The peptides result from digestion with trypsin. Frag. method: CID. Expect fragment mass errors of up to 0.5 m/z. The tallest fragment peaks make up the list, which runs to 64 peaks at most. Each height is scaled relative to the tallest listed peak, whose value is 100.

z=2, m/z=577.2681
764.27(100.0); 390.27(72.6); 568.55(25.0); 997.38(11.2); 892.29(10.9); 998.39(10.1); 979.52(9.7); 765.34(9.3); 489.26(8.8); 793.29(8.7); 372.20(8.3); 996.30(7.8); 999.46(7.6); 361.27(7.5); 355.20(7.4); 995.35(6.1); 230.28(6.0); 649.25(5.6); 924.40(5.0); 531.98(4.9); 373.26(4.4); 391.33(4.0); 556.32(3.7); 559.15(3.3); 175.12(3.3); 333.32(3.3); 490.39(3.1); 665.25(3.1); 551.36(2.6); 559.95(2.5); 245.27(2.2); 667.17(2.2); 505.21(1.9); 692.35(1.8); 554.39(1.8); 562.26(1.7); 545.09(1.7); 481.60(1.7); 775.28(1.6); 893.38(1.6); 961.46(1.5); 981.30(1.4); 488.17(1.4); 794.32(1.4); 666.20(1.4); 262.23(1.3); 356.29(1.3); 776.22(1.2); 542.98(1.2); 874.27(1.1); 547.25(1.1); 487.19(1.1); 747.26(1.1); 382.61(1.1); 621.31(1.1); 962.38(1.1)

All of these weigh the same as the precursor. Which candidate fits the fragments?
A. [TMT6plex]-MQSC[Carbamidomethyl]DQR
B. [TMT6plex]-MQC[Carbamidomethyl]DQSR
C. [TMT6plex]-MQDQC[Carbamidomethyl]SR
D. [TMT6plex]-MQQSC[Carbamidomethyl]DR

Result: B, [TMT6plex]-MQC[Carbamidomethyl]DQSR.

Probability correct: 99%
Fragment annotation:
175.12,y1
390.27,y3
665.25,y5
793.29,y6
361.27,b1
489.26,b2
649.25,b3
764.27,b4
892.29,b5
979.52,b6
372.20,y3-H2O
568.55,precursor-H2O^2+
391.33,y3 iso1
490.39,b2 iso1
666.20,y5 iso1
765.34,b4 iso1
794.32,y6 iso1
893.38,b5 iso1